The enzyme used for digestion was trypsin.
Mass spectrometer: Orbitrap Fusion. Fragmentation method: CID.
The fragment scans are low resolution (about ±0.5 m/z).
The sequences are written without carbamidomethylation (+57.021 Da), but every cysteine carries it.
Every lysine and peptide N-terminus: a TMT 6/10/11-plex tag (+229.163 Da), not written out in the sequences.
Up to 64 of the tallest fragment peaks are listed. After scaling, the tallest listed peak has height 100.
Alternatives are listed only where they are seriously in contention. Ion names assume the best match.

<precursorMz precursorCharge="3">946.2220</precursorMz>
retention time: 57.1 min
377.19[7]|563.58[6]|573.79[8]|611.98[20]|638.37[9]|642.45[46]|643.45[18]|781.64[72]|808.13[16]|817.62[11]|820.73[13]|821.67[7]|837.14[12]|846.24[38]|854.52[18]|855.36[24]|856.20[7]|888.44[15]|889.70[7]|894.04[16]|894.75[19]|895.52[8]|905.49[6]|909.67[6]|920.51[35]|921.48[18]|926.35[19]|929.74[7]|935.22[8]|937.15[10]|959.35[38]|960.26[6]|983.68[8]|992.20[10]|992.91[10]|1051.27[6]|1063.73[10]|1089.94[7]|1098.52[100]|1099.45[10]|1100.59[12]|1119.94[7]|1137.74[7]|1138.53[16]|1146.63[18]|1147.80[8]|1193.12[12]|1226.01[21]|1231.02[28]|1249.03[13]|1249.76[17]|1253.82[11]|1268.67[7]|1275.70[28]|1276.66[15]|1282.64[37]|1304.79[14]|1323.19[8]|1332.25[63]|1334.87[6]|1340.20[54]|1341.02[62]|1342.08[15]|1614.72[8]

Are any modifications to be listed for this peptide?
No reportable modification.

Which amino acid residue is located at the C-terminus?
Arginine, i.e. R.

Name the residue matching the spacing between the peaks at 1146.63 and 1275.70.
A gap of 129.07 fits glutamate (E), residue mass 129.04.

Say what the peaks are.
y6+ 642.45
y8+ 854.52
y11++ 611.98
y14++ 781.64
y15++ 846.24
y17++ 959.35
y18++ 1137.74
y19++ 1231.02
b1+ 377.19
b3+ 920.51
b5+ 1146.63
b5++ 573.79
b6+ 1275.70
b6++ 638.37
b9++ 808.13
b12++ 992.20
b14++ 1098.52
b17++ 1226.01
b17+++ 817.62
b18++ 1282.64
b18+++ 855.36
b19++ 1332.25
b19+++ 888.44
y12-NH3+ 1334.87
y15-H2O++ 837.14
y6+ isotope 643.45
b3+ isotope 921.48
b5+ isotope 1147.80
b6+ isotope 1276.66

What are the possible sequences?
FWKPEEPIEVIRPDIAALVR, confident, 99%